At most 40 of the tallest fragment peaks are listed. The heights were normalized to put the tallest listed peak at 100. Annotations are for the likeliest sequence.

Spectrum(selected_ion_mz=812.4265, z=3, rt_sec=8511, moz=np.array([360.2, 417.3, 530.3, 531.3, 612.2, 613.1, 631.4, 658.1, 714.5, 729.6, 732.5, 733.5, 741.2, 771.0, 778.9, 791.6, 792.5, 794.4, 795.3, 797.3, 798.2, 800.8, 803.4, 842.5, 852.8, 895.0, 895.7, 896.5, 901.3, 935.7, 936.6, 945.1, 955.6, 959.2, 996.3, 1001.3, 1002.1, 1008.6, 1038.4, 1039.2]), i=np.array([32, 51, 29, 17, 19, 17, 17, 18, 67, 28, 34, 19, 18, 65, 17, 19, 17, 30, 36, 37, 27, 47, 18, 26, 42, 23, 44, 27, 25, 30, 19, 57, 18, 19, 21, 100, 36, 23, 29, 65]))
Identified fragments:
1001.3 b(18)-H2O 2+
714.5 b(13) 2+
771.0 b(14) 2+
417.3 y(4)
895.7 y(8)
852.8 b(15) 2+
797.3 y(14) 2+
732.5 y(7)
360.2 y(3)
530.3 y(5)
896.5 y(8) M+1
842.5 b(8)
1008.6 y(9)
733.5 y(7) M+1
955.6 b(9)
741.2 y(13) 2+
658.1 b(12) 2+
631.4 y(6)
Plausible peptides:
1) [+57.0215]-LSEDVGALIQC[+57.0215]ALLYTTIGGQR | 50%
2) LSE[+57.0215]DVGALIQC[+57.0215]ALLYTTIGGQR | 5%
3) LSED[+57.0215]VGALIQC[+57.0215]ALLYTTIGGQR | 5%
The fragments leave the site open.

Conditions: The material is from Rattus norvegicus. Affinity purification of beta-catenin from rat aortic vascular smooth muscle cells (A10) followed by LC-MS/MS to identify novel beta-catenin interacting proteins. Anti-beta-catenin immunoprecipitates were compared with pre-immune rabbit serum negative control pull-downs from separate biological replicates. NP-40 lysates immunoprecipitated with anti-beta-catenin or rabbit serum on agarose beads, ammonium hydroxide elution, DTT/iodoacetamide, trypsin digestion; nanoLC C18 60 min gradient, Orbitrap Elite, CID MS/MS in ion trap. Conditions of this sample: strain: A10 (ATCC CRL-1476); material: aortic vascular smooth muscle cells; medium: high glucose DMEM with 10% fetal bovine serum; treatment: rabbit serum control pull-down; extract: immunoprecipitate eluate. Protein digestion was performed with trypsin. The spectra come from LTQ Orbitrap Elite, and fragmentation was by CID. Low-resolution MS/MS; allow 0.5 m/z on fragment masses.